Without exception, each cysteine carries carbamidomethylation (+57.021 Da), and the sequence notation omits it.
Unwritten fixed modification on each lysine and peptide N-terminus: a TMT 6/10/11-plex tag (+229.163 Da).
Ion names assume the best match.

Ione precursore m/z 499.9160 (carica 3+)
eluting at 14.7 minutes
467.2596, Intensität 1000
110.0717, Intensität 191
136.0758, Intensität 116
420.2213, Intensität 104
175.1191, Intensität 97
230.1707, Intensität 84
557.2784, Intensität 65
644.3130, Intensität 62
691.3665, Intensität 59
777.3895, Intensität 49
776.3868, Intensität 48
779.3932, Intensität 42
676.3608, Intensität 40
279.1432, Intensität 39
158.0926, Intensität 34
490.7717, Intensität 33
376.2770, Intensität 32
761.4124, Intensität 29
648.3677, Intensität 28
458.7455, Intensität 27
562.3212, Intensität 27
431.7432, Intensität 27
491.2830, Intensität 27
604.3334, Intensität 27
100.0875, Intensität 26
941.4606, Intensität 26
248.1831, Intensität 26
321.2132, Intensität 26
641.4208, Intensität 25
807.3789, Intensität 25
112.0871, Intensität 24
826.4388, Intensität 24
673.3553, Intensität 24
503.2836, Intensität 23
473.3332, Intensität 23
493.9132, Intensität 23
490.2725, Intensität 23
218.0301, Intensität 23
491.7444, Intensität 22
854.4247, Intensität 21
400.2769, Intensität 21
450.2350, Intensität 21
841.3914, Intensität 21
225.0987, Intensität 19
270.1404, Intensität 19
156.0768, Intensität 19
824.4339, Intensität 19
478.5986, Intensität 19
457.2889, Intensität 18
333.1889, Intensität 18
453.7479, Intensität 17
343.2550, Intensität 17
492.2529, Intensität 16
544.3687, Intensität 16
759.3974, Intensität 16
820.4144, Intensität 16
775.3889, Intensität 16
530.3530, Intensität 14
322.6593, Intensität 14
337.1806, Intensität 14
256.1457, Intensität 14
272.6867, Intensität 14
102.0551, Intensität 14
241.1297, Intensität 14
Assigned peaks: 175.1191 y(1) +R, 333.1889 y(3) +SA, 420.2213 y(4) +S, 557.2784 y(5) +H, 279.1432 y(5)(2+), 644.3130 y(6) +S, 322.6593 y(6)(2+), 807.3789 y(7) +Y, 343.2550 b(1) +L, 503.2836 b(2) +C, 604.3334 b(3) +T, 691.3665 b(4) +S, 854.4247 b(5) +Y, 941.4606 b(6) +S, 158.0926 y(1)-17, 270.1404 y(5)-18(2+), 673.3553 b(4)-18, 826.4388 a(5), 493.9132 precursor-18(3+), 110.0717 imm H, 112.0871 imm R-17, 136.0758 imm Y, 230.1707 intact tag
Best candidate: LCTSYSHSSAR - 0.99
Intensity explained: 37%; From protein: Golgi SNAP receptor complex member 1 (Gosr1, Q62931); Species: Rattus norvegicus; Residues whose order the peaks leave open: S9-A10

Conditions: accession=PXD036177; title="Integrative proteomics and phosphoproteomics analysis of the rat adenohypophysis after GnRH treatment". Sample origin: Rattus norvegicus. The sample: material: adenohypophysis; multiplexed conditions: negative control and GnRH (gonadorelin) treated. The peptides result from digestion with trypsin. Acquisition: HCD on Q Exactive HF.